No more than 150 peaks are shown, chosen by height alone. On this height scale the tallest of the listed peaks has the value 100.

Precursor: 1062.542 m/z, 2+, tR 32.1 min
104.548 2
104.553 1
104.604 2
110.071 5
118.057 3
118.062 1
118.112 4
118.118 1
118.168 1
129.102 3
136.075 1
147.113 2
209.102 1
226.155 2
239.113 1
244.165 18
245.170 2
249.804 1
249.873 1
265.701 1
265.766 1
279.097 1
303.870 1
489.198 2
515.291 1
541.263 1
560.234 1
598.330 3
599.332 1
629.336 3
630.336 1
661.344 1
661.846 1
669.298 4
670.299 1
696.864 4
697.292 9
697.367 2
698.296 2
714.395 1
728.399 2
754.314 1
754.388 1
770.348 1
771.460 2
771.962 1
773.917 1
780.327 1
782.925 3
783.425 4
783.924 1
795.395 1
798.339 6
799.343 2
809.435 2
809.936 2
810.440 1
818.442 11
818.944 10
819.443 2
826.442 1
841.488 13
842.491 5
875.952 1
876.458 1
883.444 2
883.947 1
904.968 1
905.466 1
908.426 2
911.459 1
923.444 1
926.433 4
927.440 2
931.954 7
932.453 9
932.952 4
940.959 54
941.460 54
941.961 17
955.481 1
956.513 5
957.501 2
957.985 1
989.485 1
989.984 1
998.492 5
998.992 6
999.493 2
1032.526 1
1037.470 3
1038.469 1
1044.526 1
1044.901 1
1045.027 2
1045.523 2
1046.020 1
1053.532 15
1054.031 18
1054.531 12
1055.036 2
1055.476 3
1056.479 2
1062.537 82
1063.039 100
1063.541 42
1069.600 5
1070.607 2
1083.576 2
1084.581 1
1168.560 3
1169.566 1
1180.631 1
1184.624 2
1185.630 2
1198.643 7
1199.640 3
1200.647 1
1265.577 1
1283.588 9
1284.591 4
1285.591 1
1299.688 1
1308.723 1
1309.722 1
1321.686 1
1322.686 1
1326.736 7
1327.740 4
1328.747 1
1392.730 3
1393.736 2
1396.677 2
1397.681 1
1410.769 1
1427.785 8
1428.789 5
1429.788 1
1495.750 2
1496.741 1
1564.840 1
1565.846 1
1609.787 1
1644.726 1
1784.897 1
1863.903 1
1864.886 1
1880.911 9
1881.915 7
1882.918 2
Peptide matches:
1. (pyro)-QVYDAHTKEIDLVNRDPK [99%]
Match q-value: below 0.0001; Taxon: Homo sapiens; Neutral mass: 2123.069 Da
Interpreted peaks: precursor^2+ isotope = 1063.039, precursor^2+ = 1062.537, b16^2+ = 940.959, b16^2+ isotope = 941.460, precursor^2+ 2nd isotope = 1063.541, y2 = 244.165, precursor-18^2+ isotope = 1054.031, b16^2+ 2nd isotope = 941.961, precursor-18^2+ = 1053.532, y7 = 841.488, precursor-18^2+ 2nd isotope = 1054.531, y14^2+ = 818.442, y14^2+ isotope = 818.944, b11 = 1283.588, b16 = 1880.911, b16-17^2+ = 932.453, b6 = 697.292, y12 = 1427.785, b16 isotope = 1881.915, y10 = 1198.643, y11 = 1326.736, b16-18^2+ = 931.954, b7 = 798.339, y9 = 1069.600, H immonium = 110.071, y8 = 956.513, y12 isotope = 1428.789, y7 isotope = 842.491, b11 isotope = 1284.591, a6 = 669.298, b8 = 926.433, y11 isotope = 1327.740, y13^2+ isotope = 783.425, b16-17^2+ isotope = 932.952, y13^2+ = 782.925, y5 = 629.336, y10 isotope = 1199.640, b9 = 1055.476, y1-18 = 129.102, b10 = 1168.560, b9-18 = 1037.470, y14^2+ 2nd isotope = 819.443, y2-18 = 226.155, b4 = 489.198, precursor-18^2+ 3rd isotope = 1055.036, y9 isotope = 1070.607, y14-18^2+ isotope = 809.936, b7 isotope = 799.343, y6 = 728.399, y14-18^2+ = 809.435, b16 2nd isotope = 1882.918, b13 = 1495.750, b6 isotope = 698.296, b8-18 = 908.426, y2 isotope = 245.170, b12 = 1396.677, b8 isotope = 927.440, y1 = 147.113, b15^2+ = 883.444, b9 isotope = 1056.479, b9-18 isotope = 1038.469, b17^2+ isotope = 989.984, b12 isotope = 1397.681, b17^2+ = 989.485, b10 isotope = 1169.566, y13 = 1564.840, b11-18 = 1265.577, a6 isotope = 670.299, a7 = 770.348, y13-18^2+ = 773.917, b15^2+ isotope = 883.947, y12 2nd isotope = 1429.788, b5 = 560.234, y13 isotope = 1565.846, int AH = 209.102, Y immonium = 136.075, int YD = 279.097, b13 isotope = 1496.741, y12-17 = 1410.769, b11 2nd isotope = 1285.591, y13^2+ 2nd isotope = 783.924, y15^2+ = 875.952, y12^2+ = 714.395, int HT = 239.113, b14 = 1609.787, y10-18 = 1180.631, y14-18^2+ 2nd isotope = 810.440, y4 = 515.291, y10 2nd isotope = 1200.647, y11 2nd isotope = 1328.747, b7-18 = 780.327, y5 isotope = 630.336, y15^2+ isotope = 876.458, y11-18 = 1308.723

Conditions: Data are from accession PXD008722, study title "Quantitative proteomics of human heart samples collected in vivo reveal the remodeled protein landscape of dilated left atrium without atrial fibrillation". This sample is of Homo sapiens origin. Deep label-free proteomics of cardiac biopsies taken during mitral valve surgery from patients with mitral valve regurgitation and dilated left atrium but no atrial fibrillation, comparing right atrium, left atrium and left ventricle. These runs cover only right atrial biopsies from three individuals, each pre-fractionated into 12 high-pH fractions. Conditions of this sample: material: right atrium biopsy; clinical group: mitral valve regurgitation; fraction: 5. Digested with trypsin. Spectra from Q Exactive, fragmentation method HCD.